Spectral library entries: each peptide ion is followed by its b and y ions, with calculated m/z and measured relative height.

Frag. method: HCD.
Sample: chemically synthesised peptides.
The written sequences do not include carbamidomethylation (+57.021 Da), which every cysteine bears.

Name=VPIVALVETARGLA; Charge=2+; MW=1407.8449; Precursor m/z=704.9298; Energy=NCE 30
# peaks
    197.13|999 [b2]
    310.21|859 [b3]
    409.28|320 [b4]
    416.26|50 [y4]
    480.32|420 [b5]
    487.30|80 [y5]
    575.35|40 [b11(2+)]
    588.35|200 [y6]
    593.40|230 [b6]
    603.86|110 [b12(2+)]
    660.41|20 [b13(2+)]
    692.47|40 [b7]
    717.39|440 [y7]
    816.46|629 [y8]
    821.51|30 [b8]
    929.54|609 [y9]
    1000.58|819 [y10]
    1099.65|599 [y11]
    1212.73|500 [y12]
//

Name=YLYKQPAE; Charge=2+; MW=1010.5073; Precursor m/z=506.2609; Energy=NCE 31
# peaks
    148.06|310 [y1]
    219.10|220 [y2]
    277.15|490 [b2]
    316.15|659 [y3]
    368.19|20 [y6(2+)]
    397.22|60 [b6(2+)]
    440.22|40 [b3]
    444.21|320 [y4]
    568.31|90 [b4]
    572.30|330 [y5]
    696.37|460 [b5]
    735.37|999 [y6]
    793.42|30 [b6]
    848.45|130 [y7]
    864.46|60 [b7]
//

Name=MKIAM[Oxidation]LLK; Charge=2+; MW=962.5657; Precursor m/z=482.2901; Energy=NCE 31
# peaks
    147.11|190 [y1]
    260.14|290 [b2]
    260.20|130 [y2]
    373.23|170 [b3]
    373.28|90 [y3]
    416.77|270 [y7(2+)]
    444.26|20 [b4]
    520.32|60 [y4]
    591.35|440 [y5]
    704.44|999 [y6]
    817.47|30 [b7]
    832.53|210 [y7]
//

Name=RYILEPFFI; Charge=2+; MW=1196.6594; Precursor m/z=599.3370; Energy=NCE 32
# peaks
    132.10|120 [y1]
    273.67|10 [b4(2+)]
    279.17|370 [y2]
    320.17|10 [b2]
    338.19|40 [b5(2+)]
    386.72|30 [b6(2+)]
    433.26|40 [b3]
    523.29|40 [y4]
    546.34|110 [b4]
    675.38|889 [b5]
    772.44|60 [b6]
    919.50|999 [b7]
    1066.57|160 [b8]
//

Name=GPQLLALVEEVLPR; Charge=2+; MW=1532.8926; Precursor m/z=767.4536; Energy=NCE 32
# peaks
    155.08|60 [b2]
    175.12|250 [y1]
    272.17|539 [y2]
    283.14|440 [b3]
    396.22|300 [b4]
    484.32|90 [y4]
    509.31|150 [b5]
    580.35|130 [b6]
    613.37|120 [y5]
    693.43|60 [b7]
    742.41|250 [y6]
    841.48|440 [y7]
    954.56|460 [y8]
    1025.60|999 [y9]
    1050.58|90 [b10]
    1138.68|629 [y10]
    1251.77|250 [y11]
    1379.83|60 [y12]
//